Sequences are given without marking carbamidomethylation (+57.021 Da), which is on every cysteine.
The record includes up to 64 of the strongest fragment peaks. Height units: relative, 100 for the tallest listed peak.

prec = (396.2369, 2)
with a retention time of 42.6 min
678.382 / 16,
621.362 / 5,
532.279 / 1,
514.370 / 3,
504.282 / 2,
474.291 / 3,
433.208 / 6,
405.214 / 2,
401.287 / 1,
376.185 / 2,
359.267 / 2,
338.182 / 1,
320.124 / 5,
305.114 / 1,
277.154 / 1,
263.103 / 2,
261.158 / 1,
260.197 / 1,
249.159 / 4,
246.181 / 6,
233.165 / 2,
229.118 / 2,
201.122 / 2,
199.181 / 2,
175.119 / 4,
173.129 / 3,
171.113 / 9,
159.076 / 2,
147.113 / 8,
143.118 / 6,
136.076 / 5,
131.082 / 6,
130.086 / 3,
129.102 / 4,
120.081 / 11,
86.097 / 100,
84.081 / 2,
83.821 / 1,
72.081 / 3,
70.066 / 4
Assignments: imm. V at 72.08; imm. K-NH3 at 84.08; imm. L/I at 86.10; imm. F at 120.08; y1-H2O at 129.10; y1-NH3 at 130.09; a2 at 143.12; y1 at 147.11; b2 at 171.11; internal-DL-CO at 201.12; internal-DL at 229.12; y2 at 246.18; internal-FD at 263.10; internal-GFD at 320.12; y3 at 359.27; internal-FDL at 376.19; a4 at 405.21; b4 at 433.21; y4 at 474.29; y5 at 621.36; y6 at 678.38
Assignment: LGFDLVK
Confidence: near certain
Mods: none
Formula: C38H62N8O10
Calculated mass: 790.4589 Da
Mass error: +0.5 ppm
Bond coverage: 6 of 6
Source protein: Cytosolic purine 5'-nucleotidase (PSYICH_LOCUS2257, A0A9P0CLU3)
Protein's organism: Psylliodes chrysocephalus
Order taken from the database: none

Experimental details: Sampled organism(s): Psylliodes chrysocephalus. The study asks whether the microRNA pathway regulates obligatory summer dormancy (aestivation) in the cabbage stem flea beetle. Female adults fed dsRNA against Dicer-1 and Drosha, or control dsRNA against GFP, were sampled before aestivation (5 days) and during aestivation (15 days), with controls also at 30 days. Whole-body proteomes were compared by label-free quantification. Sample details: material: whole body, adult females (pool of 4). The peptides come from proteins digested with trypsin. MS instrument: Q Exactive | fragmentation: HCD.